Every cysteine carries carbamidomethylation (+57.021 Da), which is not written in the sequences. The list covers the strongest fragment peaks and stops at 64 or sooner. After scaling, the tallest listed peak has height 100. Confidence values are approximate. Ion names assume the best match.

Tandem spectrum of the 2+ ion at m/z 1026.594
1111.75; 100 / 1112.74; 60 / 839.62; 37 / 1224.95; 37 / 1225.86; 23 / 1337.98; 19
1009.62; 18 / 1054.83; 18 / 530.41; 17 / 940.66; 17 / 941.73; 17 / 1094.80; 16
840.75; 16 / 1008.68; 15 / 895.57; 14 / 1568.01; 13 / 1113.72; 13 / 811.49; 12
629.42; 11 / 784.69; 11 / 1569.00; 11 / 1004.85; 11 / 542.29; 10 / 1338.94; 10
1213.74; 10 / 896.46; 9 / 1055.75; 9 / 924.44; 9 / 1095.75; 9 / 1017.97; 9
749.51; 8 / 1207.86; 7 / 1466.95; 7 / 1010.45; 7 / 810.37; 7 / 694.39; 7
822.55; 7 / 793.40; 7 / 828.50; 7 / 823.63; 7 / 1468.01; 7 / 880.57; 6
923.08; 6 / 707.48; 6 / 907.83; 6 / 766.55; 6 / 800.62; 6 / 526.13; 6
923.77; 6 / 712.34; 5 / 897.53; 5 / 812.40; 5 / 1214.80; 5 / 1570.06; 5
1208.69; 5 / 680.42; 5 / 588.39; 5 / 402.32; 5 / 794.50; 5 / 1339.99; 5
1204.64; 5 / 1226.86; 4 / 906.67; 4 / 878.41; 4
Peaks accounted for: y3+ 402.32, y4+ 530.41, y5+ 629.42, y7+ 839.62, y8+ 940.66, y9+ 1054.83, y10+ 1111.75, y11+ 1224.95, y12+ 1337.98, y13+ 1466.95, y14+ 1568.01, y14++ 784.69, b8+ 828.50, b12+ 1213.74, y7-NH3+ 822.55, y11-NH3+ 1207.86, b8-NH3+ 811.49, a8+ 800.62, y10-NH3+ or b11-H2O+ 1094.80, parent-H2O++ 1017.97, b8-NH3+ iso1 812.40, y7+ iso1 840.75, y9+ iso1 1055.75, y11-NH3+ iso1 1208.69, b12+ iso1 1214.80, y11+ iso1 1225.86, y12+ iso1 1338.94, y13+ iso1 1468.01, y14+ iso1 1569.00
Possible sequences:
#1 VANSITELIGNTPIVKLNR (almost certain, 99%)
Share of listed intensity explained: 59%
Precursor neutral mass: 2051.173 Da

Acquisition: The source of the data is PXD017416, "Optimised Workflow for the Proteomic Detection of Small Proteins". Sample: Bacillus subtilis subsp. subtilis str. 168. The sample: strain: 168 trp+; material: cells (intracellular proteins); extract: Arg-C digest; method: LTQ Orbitrap Elite, CID. The method of fragmentation was CID. Fragments were measured at unit resolution, so match them within 0.5 m/z.